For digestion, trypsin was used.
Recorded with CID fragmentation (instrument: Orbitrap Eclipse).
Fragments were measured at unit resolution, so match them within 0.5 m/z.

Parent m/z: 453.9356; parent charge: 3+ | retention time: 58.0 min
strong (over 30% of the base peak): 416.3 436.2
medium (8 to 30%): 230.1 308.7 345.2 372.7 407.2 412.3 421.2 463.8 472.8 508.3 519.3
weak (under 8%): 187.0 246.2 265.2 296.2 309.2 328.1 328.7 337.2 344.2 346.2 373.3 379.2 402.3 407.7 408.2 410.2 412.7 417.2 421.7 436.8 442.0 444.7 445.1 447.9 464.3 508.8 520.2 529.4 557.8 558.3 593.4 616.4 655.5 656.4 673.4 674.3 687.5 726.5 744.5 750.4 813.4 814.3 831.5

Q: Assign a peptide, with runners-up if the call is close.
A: [TMTpro]-DVPAGSLAVAR
Confidence: confident

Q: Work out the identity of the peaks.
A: y4 at 416.3 | b8^2 at 508.3 | b7-H2O^2 at 463.8 | b2 at 519.3 | y3 at 345.2 | y6^2 at 308.7 | y9^2 at 421.2 | y9-H2O^2 at 412.3 | b7^2 at 472.8 | b6-H2O^2 at 407.2 | y8^2 or b5^2 at 372.7 | b6-H2O at 813.4 | y5 at 529.4 | y7 at 673.4 | y4 M+1 at 417.2 | b9^2 at 557.8 | b4 at 687.5 | b2 M+1 at 520.2 | y2 at 246.2 | b6 at 831.5 | b10^2 at 593.4 | y7^2 at 337.2 | y7 M+1 at 674.3 | b6-H2O M+1 at 814.3

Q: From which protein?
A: Bifunctional protein GlmU (glmU, A0A291Q9N7), residues 419 to 429.

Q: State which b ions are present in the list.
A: b2, b4, b6, b7, b8, b9 and b10.

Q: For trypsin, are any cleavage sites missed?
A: No, none.